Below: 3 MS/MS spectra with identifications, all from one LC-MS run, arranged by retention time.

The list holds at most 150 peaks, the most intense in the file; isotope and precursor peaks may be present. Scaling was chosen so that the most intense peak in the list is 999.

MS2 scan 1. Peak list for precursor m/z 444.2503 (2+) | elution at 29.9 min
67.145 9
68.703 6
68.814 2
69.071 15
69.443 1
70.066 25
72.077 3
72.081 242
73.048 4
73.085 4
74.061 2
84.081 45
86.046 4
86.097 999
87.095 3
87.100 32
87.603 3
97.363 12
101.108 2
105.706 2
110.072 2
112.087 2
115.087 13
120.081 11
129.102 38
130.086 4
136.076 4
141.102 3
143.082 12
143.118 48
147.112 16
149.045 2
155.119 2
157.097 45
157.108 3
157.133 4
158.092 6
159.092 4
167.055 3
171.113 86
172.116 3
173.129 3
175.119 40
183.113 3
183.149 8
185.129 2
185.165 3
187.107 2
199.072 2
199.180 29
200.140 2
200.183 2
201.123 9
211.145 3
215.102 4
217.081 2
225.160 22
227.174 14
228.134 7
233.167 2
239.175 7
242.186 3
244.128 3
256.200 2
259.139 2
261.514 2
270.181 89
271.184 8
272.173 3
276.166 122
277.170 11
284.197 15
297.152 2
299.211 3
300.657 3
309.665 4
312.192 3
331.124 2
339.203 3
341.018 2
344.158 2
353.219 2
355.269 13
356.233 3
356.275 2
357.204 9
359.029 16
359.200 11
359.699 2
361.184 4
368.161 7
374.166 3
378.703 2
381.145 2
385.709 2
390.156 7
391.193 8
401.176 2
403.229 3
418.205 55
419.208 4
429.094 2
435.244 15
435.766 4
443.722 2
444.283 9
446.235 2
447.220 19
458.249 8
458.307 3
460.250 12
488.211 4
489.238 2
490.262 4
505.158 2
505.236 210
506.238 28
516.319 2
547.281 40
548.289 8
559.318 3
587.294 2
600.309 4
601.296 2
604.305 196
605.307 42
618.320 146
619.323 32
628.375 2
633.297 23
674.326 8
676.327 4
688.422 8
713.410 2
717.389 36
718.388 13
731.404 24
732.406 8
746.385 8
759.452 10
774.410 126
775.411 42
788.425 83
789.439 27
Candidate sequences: {"IGIGGVDTR": "fairly confident, 95%"}
Labelled peaks: V immonium = 72.081; V immonium 13C = 73.085; T immonium = 74.061; L/I immonium = 86.097; L/I immonium 13C = 87.100; R-NH3 immonium = 112.087; a2 = 143.118; y1-H2O = 157.108; y1-NH3 = 158.092; b2 = 171.113; b2 13C = 172.116; y1 = 175.119; internal-VD-CO = 187.107; internal-DT-H2O = 199.072; internal-VD = 215.102; internal-DT = 217.081; internal-GIG = 228.134; a3 = 256.200; y2-NH3 = 259.139; y2 = 276.166; y2 13C = 277.170; b3 = 284.197; y7²⁺ = 359.200; y7²⁺ 13C = 359.699; y3-NH3 = 374.166; y8-H2O²⁺ = 378.703; y3 = 391.193; precursor-H2O²⁺ = 435.244; y4 = 490.262; y5 = 547.281; y5 13C = 548.289; y6 = 604.305; y6 13C = 605.307; y7 = 717.389; y7 13C = 718.388; y8 = 774.410; y8 13C = 775.411
Likely also present: VGLLSGGER/2 at m/z 444.25, with b2 = 157.097; b3 = 270.181; y3 = 361.184; y4 = 418.205; y5 = 505.236; y6 = 618.320; y7 = 731.404; y8 = 788.425

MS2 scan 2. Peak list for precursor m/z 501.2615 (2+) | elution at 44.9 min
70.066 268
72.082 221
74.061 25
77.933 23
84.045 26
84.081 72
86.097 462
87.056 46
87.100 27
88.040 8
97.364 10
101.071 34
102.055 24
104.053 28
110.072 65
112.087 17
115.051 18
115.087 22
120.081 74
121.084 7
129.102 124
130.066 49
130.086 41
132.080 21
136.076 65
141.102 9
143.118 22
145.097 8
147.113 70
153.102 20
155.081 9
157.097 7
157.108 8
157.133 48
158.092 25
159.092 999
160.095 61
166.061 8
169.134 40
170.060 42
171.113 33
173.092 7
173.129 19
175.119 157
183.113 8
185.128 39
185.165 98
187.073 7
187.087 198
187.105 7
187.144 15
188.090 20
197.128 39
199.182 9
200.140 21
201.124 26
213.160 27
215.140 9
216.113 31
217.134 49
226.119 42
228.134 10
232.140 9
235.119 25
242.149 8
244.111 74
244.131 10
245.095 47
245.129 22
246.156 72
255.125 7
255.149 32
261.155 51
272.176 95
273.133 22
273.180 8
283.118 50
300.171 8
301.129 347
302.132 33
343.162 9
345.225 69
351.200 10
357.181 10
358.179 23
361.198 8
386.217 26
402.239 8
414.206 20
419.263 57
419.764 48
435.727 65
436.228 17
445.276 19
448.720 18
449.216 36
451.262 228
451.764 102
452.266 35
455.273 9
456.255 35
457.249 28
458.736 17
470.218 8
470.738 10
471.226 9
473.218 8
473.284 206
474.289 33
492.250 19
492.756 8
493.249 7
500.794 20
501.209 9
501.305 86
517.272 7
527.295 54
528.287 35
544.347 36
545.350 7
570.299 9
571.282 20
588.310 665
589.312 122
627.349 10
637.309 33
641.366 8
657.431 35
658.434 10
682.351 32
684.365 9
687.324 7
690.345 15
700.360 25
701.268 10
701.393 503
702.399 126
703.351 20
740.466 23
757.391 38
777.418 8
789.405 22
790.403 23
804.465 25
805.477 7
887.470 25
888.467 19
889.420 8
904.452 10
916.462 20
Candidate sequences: {"GGWIDQVAR": "confident, 99%"}
Labelled peaks: V immonium = 72.082; Q-NH3 immonium = 84.045; L/I immonium = 86.097; a2 = 87.056; L/I immonium 13C = 87.100; D immonium = 88.040; Q immonium = 101.071; R-NH3 immonium = 112.087; b2 = 115.051; internal-VA-CO = 143.118; y1-H2O = 157.108; y1-NH3 = 158.092; W immonium = 159.092; W immonium 13C = 160.095; internal-VA = 171.113; y1 = 175.119; internal-QV-CO = 200.140; internal-QV = 228.134; y2 = 246.156; internal-WI-CO = 272.176; a3 = 273.133; internal-WI-CO 13C = 273.180; b3-H2O = 283.118; internal-WI = 300.171; b3 = 301.129; b3 13C = 302.132; internal-DQV = 343.162; y3 = 345.225; y6²⁺ = 351.200; y7-NH3²⁺ = 435.727; y7-NH3²⁺ 13C = 436.228; y4-H2O = 455.273; y4-NH3 = 456.255; y4 = 473.284; y4 13C = 474.289; y5-H2O = 570.299; y5-NH3 = 571.282; y5 = 588.310; y5 13C = 589.312; y6-NH3 = 684.365; y6 = 701.393; y6 13C = 702.399; y7 = 887.470; y7 13C = 888.467

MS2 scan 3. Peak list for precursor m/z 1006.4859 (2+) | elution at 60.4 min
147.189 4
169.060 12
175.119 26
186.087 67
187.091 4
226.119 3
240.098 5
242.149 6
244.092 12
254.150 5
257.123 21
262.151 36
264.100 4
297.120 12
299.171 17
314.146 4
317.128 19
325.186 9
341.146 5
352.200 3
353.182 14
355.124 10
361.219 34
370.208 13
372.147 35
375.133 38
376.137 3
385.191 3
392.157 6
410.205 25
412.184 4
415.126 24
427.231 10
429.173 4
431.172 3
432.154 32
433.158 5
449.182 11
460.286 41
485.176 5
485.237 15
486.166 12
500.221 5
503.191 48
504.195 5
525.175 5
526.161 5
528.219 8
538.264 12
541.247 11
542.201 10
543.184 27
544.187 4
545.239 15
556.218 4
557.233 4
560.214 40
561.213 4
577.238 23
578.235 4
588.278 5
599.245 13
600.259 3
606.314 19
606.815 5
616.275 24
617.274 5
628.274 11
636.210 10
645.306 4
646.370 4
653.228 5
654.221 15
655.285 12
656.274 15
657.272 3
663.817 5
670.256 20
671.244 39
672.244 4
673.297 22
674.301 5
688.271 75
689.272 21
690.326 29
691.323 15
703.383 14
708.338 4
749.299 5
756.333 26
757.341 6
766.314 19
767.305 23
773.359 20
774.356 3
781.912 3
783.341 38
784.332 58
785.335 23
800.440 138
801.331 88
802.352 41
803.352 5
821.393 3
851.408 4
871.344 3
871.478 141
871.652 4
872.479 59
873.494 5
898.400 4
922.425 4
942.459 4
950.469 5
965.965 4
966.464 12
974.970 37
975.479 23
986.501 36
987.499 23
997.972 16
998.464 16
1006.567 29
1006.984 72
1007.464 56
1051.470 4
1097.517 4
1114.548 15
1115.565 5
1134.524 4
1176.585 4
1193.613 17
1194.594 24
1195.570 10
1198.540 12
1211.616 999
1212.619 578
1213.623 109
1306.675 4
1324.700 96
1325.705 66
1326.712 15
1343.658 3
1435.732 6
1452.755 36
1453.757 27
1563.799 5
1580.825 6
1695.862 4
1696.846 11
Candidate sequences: {"GQMDQQIPQDAPGWVVSR": "confident, 99%"}
Labelled peaks: b2-NH3 = 169.060; y1 = 175.119; b2 = 186.087; b2 13C = 187.091; internal-PQ = 226.119; internal-QI = 242.149; internal-DQ = 244.092; internal-QQ = 257.123; y2 = 262.151; b3 = 317.128; internal-PQD = 341.146; y3 = 361.219; internal-QQI = 370.208; internal-QMD = 375.133; internal-QMD 13C = 376.137; internal-PQDA = 412.184; b4-NH3 = 415.126; b4 = 432.154; b4 13C = 433.158; y4 = 460.286; internal-DQQI = 485.237; internal-QMDQ = 503.191; internal-QMDQ 13C = 504.195; b5-H2O = 542.201; b5-NH3 = 543.184; b5-NH3 13C = 544.187; b5 = 560.214; b5 13C = 561.213; y11²⁺ = 606.314; y11²⁺ 13C = 606.815; y5 = 646.370; b6-H2O = 670.256; b6-NH3 = 671.244; b6-NH3 13C = 672.244; b6 = 688.271; b6 13C = 689.272; y6 = 703.383; y14-H2O²⁺ = 781.912; b7-H2O = 783.341; b7-NH3 = 784.332; b7-NH3 13C = 785.335; y7 = 800.440; y8 = 871.478; y8 13C = 872.479; b8 = 898.400; y9 = 986.501; y9 13C = 987.499; precursor-NH3²⁺ = 997.972; y11-H2O = 1193.613; y11-NH3 = 1194.594; y11 = 1211.616; y11 13C = 1212.619; y11 13C2 = 1213.623; y12 = 1324.700; y12 13C = 1325.705; y12 13C2 = 1326.712; y13-NH3 = 1435.732; y13 = 1452.755; y13 13C = 1453.757; y14-NH3 = 1563.799; y14 = 1580.825

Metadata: The specimen is from Paracoccus denitrificans SD1. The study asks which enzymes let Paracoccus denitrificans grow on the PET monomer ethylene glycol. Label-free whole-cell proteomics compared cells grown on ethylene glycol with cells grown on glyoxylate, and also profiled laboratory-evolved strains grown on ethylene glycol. The sample: material: cells. Digestion was done with trypsin. Spectra were acquired by HCD fragmentation; the instrument was Orbitrap Exploris 480.